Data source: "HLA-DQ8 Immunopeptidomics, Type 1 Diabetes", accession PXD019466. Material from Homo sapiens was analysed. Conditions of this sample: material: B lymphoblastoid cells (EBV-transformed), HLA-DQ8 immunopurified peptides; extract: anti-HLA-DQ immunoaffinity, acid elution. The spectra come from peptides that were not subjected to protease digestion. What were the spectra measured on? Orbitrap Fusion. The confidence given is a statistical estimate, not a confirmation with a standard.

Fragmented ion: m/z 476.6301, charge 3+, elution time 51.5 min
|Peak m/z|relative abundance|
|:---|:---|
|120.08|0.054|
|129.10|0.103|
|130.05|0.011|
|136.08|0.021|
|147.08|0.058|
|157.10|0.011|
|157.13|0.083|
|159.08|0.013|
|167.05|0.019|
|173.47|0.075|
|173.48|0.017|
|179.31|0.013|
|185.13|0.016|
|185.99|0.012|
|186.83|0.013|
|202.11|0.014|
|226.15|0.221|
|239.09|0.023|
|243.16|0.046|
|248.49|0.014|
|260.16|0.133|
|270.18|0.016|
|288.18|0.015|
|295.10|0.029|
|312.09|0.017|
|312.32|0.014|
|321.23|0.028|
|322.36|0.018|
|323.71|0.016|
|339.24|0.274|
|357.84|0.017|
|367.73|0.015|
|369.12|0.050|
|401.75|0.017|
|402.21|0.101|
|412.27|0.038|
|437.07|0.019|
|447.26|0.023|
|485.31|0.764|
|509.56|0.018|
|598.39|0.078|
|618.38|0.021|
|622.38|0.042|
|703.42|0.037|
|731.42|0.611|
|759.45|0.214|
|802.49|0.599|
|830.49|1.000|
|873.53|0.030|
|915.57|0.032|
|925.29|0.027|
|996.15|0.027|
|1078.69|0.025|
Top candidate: ALARVYGVIPKIQ
Match confidence: almost certain
PTMs: none
Backbone bonds with an ion: 7 of 12
Source protein: Ribonuclease T2 (RNASET2, O00584)
Position in protein: 171-183
Species: Homo sapiens
Precursor neutral mass: 1426.868 Da
Residues the ladder does not order: A1-L2, A3-R4, V5-G7, P10-K11
Fragment annotation: y1 +Q at 147.08; y2 +I at 260.16; y4 +PK at 485.31; y4++ at 243.16; y5 +I at 598.39; y11++ at 622.38; b2 +AL at 185.13; b4 +AR at 412.27; b7 +VYG at 731.42; b8 +V at 830.49; y1-NH3 at 130.05; a2 at 157.13; a7 at 703.42; a8 at 802.49; internal GV-CO at 129.10; internal GV at 157.10; internal PK at 226.15; internal GVI at 270.18; internal IPK at 339.24; immonium Y at 136.08